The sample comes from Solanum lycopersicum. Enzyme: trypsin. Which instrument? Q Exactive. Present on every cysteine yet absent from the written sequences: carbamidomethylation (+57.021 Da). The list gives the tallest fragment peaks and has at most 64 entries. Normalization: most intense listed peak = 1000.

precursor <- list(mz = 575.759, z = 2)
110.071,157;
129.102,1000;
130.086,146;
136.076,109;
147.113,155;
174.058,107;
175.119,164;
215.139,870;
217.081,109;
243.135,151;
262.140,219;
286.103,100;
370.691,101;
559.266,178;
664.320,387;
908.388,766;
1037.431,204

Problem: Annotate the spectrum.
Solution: [(147.113, "y1 +K"), (262.140, "y2 +D"), (664.320, "y6"), (908.388, "y8 +DE"), (1037.431, "y9 +E"), (243.135, "b2 +LE"), (129.102, "y1-H2O"), (130.086, "y1-NH3"), (215.139, "a2"), (217.081, "int. ES")]

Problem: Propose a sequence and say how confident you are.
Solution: LEDESDSIDK
Probability: 99%

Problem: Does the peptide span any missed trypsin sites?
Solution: Missed sites: 0.

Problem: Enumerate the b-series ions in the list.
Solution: b2.